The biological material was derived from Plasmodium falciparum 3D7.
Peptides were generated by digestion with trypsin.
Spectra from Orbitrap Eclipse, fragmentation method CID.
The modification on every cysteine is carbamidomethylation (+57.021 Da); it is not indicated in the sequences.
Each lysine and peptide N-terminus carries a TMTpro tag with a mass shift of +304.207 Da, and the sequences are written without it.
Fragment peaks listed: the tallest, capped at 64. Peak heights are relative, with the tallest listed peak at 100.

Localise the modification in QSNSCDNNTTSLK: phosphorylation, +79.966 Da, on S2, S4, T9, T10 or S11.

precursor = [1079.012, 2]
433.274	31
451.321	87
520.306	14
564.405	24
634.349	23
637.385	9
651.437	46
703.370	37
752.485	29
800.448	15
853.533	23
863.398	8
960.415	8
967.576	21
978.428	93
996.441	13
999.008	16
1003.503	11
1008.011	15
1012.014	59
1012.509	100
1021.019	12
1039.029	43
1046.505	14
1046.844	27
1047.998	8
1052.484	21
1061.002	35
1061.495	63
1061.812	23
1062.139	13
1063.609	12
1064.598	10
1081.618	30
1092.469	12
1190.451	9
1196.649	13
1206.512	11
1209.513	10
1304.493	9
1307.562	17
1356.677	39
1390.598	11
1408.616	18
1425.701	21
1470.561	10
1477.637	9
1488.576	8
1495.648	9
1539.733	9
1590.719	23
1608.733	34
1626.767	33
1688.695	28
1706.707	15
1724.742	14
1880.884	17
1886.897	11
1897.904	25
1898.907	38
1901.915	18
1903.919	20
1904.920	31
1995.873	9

Result: site S4, QSNS[+79.9663]CDNNTTSLK. Placement on S4 fits b2 at 520.306 and b3 at 634.349; placement on S2 does not. S4 fits y5 at 853.533, y7 at 1081.618 and y9 at 1356.677; the alternative, T9, fails to. y4 at 752.485, y7 at 1081.618 and y9 at 1356.677 can be matched with the modification on S4, but not with it on T10.

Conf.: secure
Peak labels: 433.27 b1; 451.32 y1; 520.31 b2; 564.41 y2; 634.35 b3; 651.44 y3; 703.37 b4-H3PO4; 752.49 y4; 853.53 y5; 863.40 b5-H3PO4; 967.58 y6; 978.43 b6-H3PO4; 1063.61 y7-H2O; 1064.60 y7-NH3; 1081.62 y7; 1092.47 b7-H3PO4; 1190.45 b7; 1196.65 y8; 1206.51 b8-H3PO4; 1304.49 b8; 1307.56 b9-H3PO4; 1356.68 y9; 1408.62 b10-H3PO4; 1425.70 y10-H3PO4; 1488.58 b10-H2O; 1495.65 b11-H3PO4; 1539.73 y11-H3PO4; 1608.73 b12-H3PO4; 1626.77 y12-H3PO4; 1688.70 b12-H2O; 1706.71 b12; 1724.74 y12